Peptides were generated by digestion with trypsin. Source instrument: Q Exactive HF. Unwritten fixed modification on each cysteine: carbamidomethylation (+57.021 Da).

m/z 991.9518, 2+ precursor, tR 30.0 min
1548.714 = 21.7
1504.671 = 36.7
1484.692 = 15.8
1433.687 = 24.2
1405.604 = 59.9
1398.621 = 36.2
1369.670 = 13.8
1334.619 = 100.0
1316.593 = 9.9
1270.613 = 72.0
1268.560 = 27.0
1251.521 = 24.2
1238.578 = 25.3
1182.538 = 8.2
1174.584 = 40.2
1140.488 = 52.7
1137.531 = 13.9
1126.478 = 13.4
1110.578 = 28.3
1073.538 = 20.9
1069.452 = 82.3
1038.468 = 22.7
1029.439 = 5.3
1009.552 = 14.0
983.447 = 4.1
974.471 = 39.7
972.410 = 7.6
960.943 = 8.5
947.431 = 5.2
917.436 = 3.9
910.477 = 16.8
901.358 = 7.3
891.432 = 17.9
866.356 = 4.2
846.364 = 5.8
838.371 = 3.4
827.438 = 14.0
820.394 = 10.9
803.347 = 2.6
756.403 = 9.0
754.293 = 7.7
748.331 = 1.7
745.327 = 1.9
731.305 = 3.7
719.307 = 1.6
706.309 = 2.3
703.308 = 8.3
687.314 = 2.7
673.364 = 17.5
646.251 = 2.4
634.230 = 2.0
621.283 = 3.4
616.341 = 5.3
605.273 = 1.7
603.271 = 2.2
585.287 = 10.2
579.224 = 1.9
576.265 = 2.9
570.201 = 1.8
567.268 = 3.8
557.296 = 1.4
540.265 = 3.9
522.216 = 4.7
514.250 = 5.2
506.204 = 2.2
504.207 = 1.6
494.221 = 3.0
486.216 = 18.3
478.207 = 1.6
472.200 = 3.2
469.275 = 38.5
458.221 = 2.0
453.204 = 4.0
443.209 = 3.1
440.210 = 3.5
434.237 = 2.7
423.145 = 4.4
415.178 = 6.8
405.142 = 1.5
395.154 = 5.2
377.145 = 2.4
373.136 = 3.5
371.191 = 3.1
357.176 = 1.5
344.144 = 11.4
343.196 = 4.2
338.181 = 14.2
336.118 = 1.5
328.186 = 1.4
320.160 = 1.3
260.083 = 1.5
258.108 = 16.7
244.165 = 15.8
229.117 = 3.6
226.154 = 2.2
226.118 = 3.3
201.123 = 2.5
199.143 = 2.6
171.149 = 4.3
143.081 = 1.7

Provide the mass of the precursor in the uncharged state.
1981.889 Da [(m/z − 1.00728) × 2].

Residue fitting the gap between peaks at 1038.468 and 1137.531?
The difference is 99.063, which corresponds to valine (V), residue mass 99.068.

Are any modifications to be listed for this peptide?
Yes: oxidation on M10 and oxidation on M12.

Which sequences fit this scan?
- AADLDVCTVM[+15.9949]AM[+15.9949]GFPQPK, probability 99%

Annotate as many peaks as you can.
1334.619	y12-64
1174.584	y11-64
974.471	y9-64
469.275	y4
1398.621	y12
1238.578	y11
1433.687	y13-64
1038.468	y9
1548.714	y14-64
1073.538	y10-64
486.216	b5
891.432	y8
673.364	y6
258.108	b3
244.165	y2
827.438	y8-64
1137.531	y10
344.144	DLD internal
820.394	y7
585.287	b6
756.403	y7-64
415.178	ADLD internal
846.364	b8
616.341	y5
947.431	y17-18(2+)
343.196	a4
983.447	prec-17(2+)
567.268	b6-18
371.191	b4
443.209	DLDV internal
226.154	y2-18
143.081	b2
328.186	LDV internal
Apparently also in the isolation window: VVSDGYVTDDSGTGIVHQAPAFGEDDYR/3 at m/z 990.78, with b2 199.143, y2 338.181, y3 453.204, b5 458.221, b6 621.283, y6 754.293, y9 1069.452, y10 1140.488, y12 1405.604, y13 1504.671